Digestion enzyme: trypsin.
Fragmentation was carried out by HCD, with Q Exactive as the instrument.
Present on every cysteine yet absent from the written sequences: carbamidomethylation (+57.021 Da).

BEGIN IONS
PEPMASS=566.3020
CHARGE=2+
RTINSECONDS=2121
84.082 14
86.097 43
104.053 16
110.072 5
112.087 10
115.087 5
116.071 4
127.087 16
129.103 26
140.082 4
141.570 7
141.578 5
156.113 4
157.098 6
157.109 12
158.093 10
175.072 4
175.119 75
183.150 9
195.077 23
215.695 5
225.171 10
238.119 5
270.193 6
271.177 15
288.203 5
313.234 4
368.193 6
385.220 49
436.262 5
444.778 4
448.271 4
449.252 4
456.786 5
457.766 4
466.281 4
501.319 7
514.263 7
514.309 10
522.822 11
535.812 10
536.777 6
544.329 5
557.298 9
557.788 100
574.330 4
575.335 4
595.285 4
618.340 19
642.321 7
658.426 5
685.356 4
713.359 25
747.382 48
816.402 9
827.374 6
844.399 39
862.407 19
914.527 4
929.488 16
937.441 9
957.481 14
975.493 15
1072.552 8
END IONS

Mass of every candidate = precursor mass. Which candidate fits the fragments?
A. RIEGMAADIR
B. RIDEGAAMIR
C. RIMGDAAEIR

RIDEGAAMIR (B). b and y ions matched in the spectrum: 7 for A, 13 for B and 7 for C.

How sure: 99%
Fragment annotation: immonium L/I = 86.097; immonium M = 104.053; immonium R-17 = 112.087; y1-18 = 157.109; y1-17 = 158.093; y1 = 175.119; b2 = 270.193; y2-17 = 271.177; y2 = 288.203; b3-17 = 368.193; b3 = 385.220; b4 = 514.263; precursor-18(2+) = 557.298; precursor-17(2+) = 557.788; y6 = 618.340; b6 = 642.321; b7 = 713.359; y7 = 747.382; a8 = 816.402; b8-17 = 827.374; b8 = 844.399; y8 = 862.407; a9 = 929.488; b9 = 957.481; y9 = 975.493